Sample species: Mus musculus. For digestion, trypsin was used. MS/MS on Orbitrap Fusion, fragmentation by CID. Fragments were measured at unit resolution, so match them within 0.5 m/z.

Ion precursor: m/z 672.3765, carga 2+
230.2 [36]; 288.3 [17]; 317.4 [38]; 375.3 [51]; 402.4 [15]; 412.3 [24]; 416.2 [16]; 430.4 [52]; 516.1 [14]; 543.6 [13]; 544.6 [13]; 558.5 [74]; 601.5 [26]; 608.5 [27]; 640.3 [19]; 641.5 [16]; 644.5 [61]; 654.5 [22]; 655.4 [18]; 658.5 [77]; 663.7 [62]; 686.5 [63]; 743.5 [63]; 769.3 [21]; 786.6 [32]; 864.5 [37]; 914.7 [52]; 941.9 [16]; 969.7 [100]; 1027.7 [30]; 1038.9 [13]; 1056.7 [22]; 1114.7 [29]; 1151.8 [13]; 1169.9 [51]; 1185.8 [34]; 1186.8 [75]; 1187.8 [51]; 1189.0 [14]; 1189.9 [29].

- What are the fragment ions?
  y2+ (288.3) | b1+ (317.4) | y3+ (375.3) | a2+ (402.4) | b2+ (430.4) | b3+ (558.5) | y5+ (601.5) | y6+ (658.5) | precursor-H2O++ (663.7) | b4+ (686.5) | b5+ (743.5) | y7+ (786.6) | y8+ (914.7) | b7+ (969.7) | y9+ (1027.7) | b8+ (1056.7) | b9-H2O+ (1151.8) | b9+ (1169.9)

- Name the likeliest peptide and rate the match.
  {"[+229.1629]-SLQQGPESLR": 0.99}

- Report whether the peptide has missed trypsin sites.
  None.

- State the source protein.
  TRIO and F-actin-binding protein (Triobp, Q99KW3), residues 1829 to 1838.